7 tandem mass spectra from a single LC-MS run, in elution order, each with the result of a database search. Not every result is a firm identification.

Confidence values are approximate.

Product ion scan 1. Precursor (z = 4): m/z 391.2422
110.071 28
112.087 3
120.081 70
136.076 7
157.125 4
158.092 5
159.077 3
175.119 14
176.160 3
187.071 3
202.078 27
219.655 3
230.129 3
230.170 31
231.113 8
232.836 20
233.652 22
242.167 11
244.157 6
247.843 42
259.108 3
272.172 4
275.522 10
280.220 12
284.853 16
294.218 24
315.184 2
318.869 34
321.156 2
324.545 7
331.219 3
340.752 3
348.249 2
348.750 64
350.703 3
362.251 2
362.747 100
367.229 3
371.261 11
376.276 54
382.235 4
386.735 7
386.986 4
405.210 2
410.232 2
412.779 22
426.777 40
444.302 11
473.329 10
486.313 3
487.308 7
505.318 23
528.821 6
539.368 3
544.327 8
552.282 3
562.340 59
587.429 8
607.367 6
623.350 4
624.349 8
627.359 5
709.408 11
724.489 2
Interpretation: [TMT6plex]-K[TMT6plex]HQFGEK[TMT6plex] selected as M+1 (prob. 0.99)
Modifications: a TMT 6/10/11-plex tag on the N-terminus, a TMT 6/10/11-plex tag on K1 and a TMT 6/10/11-plex tag on K7
Intensity explained: 56%
Neutral mass: 1560.940 Da (M+1 peak)
Order taken from the database: none
Fragment assignments: y1 376.276; y2 505.318; y3 562.340; y4 709.408; b1 587.429; b1 2+ 294.218; b2 724.489; b2 2+ 362.747; b2 3+ 242.167; b3 2+ 426.777; b3 3+ 284.853; b5 2+ 528.821; y2-H2O 487.308; y2-H2O 2+ 244.157; y3-H2O 544.327; y5-H2O 2+ 410.232; precursor-NH3 4+ 386.735; int GE-CO 159.077; int GE 187.071; H immonium 110.071; F immonium 120.081; whole tag 230.170; precursor-NH3 4+ isotope 386.986

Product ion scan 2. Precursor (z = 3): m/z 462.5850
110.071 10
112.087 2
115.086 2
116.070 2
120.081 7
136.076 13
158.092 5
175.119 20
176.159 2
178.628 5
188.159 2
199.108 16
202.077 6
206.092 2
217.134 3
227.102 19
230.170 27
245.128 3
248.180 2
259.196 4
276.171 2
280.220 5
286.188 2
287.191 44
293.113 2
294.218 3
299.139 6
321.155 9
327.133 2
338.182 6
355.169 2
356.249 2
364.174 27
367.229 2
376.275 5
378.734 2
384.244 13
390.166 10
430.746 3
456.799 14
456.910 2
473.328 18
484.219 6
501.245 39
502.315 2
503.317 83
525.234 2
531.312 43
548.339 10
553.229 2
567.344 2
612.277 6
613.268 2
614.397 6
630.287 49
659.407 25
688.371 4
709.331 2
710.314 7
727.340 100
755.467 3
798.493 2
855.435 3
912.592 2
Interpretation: GPFK[TMT6plex]PEYYR (prob. 0.99)
Modifications: a TMT 6/10/11-plex tag on K4
Intensity explained: 57%
Neutral mass: 1384.733 Da
Order taken from the database: G1-K4
Fragment assignments: y1 175.119; y2 338.182; y3 501.245; y4 630.287; y5 727.340; y5 2+ 364.174; b4 659.407; b5 2+ 378.734; y1-NH3 158.092; y2-NH3 321.155; y3-NH3 484.219; y4-H2O 612.277; y5-H2O 709.331; y5-NH3 710.314; y5-H2O 2+ 355.169; precursor-NH3 3+ 456.910; int PE-CO 199.108; int PF-CO 217.134; int PE 227.102; int PF 245.128; int EY 293.113; int YY-CO 299.139; int YY 327.133; int PEY 390.166; int PEYY 553.229; R-NH3 immonium 112.087; F immonium 120.081; Y immonium 136.076; whole tag 230.170

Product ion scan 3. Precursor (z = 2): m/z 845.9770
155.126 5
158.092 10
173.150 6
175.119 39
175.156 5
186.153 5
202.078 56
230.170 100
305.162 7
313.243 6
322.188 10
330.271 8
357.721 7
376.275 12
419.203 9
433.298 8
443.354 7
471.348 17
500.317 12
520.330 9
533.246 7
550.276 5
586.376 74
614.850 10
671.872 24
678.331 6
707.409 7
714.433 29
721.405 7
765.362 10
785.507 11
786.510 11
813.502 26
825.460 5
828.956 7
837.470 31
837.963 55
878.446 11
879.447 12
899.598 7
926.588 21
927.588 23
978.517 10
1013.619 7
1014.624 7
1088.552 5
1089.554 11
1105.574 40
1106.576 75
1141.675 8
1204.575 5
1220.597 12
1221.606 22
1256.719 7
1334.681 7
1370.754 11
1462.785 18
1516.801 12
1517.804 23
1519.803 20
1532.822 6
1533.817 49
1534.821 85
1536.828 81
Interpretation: [TMT6plex]-KLDQVLSQNNFR (prob. 0.50); alternatively K[TMT6plex]LDQVLSQNNFR (prob. 0.45)
The site of the modification is ambiguous.
Neutral mass: 1689.939 Da
Fragment assignments for the leading candidate: y1 175.119; y2 322.188; y4 550.276; y5 678.331; y6 765.362; y7 878.446; y9 1105.574; y10 1220.597; b2 471.348; b3 586.376; b4 714.433; b5 813.502; b6 926.588; b7 1013.619; b8 1141.675; y1-NH3 158.092; y2-NH3 305.162; y3-NH3 419.203; y4-NH3 533.246; y9-NH3 1088.552; a1 330.271; a2 443.354; a5 785.507; whole tag 230.170; a5 isotope 786.510; y7 isotope 879.447; b6 isotope 927.588; b7 isotope 1014.624

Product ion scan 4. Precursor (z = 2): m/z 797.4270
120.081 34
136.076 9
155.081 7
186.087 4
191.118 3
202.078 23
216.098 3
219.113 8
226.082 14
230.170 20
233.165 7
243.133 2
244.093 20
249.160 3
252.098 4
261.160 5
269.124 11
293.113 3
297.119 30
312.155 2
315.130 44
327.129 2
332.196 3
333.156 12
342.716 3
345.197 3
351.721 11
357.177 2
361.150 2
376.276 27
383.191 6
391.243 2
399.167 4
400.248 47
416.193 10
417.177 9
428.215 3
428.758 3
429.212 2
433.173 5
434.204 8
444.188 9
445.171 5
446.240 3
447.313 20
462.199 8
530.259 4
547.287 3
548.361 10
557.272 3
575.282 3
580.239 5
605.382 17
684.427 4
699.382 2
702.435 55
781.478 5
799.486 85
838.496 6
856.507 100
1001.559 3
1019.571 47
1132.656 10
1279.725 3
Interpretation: ENAFLYGPPGTAK[TMT6plex] (prob. 0.99)
Modifications: a TMT 6/10/11-plex tag on K13
Intensity explained: 85%
Neutral mass: 1592.839 Da
Order taken from the database: E1-N2
Fragment assignments: y1 376.276; y2 447.313; y3 548.361; y4 605.382; y5 702.435; y6 799.486; y6 2+ 400.248; y7 856.507; y7 2+ 428.758; y8 1019.571; y9 1132.656; y10 1279.725; b2 244.093; b3 315.130; b4 462.199; b5 575.282; y5-H2O 684.427; y6-H2O 781.478; y6-H2O 2+ 391.243; y7-H2O 838.496; y8-H2O 1001.559; b2-H2O 226.082; b3-H2O 297.119; b4-H2O 444.188; b4-NH3 445.171; b5-H2O 557.272; a2 216.098; a4 434.204; a5 547.287; int GP 155.081; int NA 186.087; int AF-CO 191.118; int AF 219.113; int FL-CO 233.165; int FL 261.160; int AFL 332.196; int NAF 333.156; int NAFL 446.240; F immonium 120.081; Y immonium 136.076; whole tag 230.170

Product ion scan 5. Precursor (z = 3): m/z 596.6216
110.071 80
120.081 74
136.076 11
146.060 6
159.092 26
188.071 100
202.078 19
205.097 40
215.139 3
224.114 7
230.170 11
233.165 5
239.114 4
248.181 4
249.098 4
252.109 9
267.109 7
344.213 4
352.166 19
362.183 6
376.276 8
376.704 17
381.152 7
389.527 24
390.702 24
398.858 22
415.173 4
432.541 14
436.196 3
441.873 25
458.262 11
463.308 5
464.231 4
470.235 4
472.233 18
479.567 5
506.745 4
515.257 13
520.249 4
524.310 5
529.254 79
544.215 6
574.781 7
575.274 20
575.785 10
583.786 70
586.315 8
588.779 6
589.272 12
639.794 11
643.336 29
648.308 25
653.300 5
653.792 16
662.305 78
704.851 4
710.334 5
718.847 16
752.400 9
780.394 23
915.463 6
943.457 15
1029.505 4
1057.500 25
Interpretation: [TMT6plex]-NNAGGHYNHELFW (prob. 0.99)
Modifications: a TMT 6/10/11-plex tag on the N-terminus
Intensity explained: 61%
Neutral mass: 1786.843 Da
Order taken from the database: N2-G4, H9-E10
Fragment assignments: y1 205.097; y2 352.166; b1 344.213; b4 586.315; b5 643.336; b6 780.394; b6 2+ 390.702; b7 943.457; b7 2+ 472.233; b8 1057.500; b8 2+ 529.254; b10 2+ 662.305; b11 2+ 718.847; b8-H2O 2+ 520.249; b9-H2O 2+ 588.779; b9-NH3 2+ 589.272; b10-H2O 2+ 653.300; b10-NH3 2+ 653.792; b11-NH3 2+ 710.334; a6 752.400; a7 915.463; a8 1029.505; int NH-CO 224.114; int HE-CO 239.114; int HE-H2O 249.098; int NH 252.109; int HE 267.109; int NHE 381.152; int HYN 415.173; int YNHE 544.215; H immonium 110.071; F immonium 120.081; Y immonium 136.076; W immonium 159.092; whole tag 230.170

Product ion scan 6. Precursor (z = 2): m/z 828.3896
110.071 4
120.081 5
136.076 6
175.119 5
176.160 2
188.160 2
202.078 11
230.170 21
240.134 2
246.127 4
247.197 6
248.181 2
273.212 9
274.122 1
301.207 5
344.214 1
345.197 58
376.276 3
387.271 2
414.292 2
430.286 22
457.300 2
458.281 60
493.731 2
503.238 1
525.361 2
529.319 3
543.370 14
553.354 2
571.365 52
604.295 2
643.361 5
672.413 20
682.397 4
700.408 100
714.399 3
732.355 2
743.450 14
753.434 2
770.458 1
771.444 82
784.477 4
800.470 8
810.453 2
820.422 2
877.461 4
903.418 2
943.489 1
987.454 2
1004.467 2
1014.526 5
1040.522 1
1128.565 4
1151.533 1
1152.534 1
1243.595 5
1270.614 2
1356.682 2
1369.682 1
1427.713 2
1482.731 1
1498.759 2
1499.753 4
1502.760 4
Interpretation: [TMT6plex]-NEMQGNTFVC[Carbamidomethyl]LN (prob. 0.60); alternatively something else (prob. 0.40)
Neutral mass: 1654.765 Da
Fragment assignments: b1 344.214; b3 604.295; b4 732.355; b6 903.418; b7 1004.467; b8 1151.533; F immonium 120.081; whole tag 230.170; b8 isotope 1152.534

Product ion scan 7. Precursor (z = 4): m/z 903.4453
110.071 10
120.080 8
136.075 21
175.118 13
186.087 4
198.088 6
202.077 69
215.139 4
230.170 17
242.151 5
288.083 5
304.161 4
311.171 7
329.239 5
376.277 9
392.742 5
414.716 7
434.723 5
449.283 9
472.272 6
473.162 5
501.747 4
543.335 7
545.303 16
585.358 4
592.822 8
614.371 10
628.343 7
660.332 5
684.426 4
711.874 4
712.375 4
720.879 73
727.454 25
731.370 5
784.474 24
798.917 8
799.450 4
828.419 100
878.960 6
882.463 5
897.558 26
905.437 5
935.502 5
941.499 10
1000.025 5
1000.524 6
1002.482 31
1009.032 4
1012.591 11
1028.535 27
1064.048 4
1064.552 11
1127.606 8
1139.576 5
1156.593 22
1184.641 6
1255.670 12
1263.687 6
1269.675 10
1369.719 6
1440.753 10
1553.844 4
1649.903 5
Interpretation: [TMT6plex]-NQIVN[Deamidated]GITDAYTHVLEQYM[Oxidation]TAPSSADLQER (prob. 0.35); alternatively something else (prob. 0.65)
Neutral mass: 3609.752 Da
Fragment assignments: y1 175.118; y2 304.161; y4 545.303; y5 660.332; y6 731.370; y8 905.437; y9 1002.482; y9 2+ 501.747; b2 472.272; b3 585.358; b4 684.426; b5 799.450; b14 2+ 878.960; b15 2+ 935.502; b16 2+ 1000.025; b17 2+ 1064.048; H immonium 110.071; Y immonium 136.075; whole tag 230.170; b16 2+ isotope 1000.524

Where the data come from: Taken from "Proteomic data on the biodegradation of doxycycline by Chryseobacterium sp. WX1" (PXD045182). In terms of species, the sample is from Chryseobacterium sp. P567. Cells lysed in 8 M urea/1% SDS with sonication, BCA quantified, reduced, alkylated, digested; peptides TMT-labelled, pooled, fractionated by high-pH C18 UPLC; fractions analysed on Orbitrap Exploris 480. Conditions of this sample: strain: WX1; material: cells; time: 24 h; medium: doxycycline degradation medium. The proteins were cleaved with trypsin. Instrument = Orbitrap Exploris 480; fragmentation = HCD.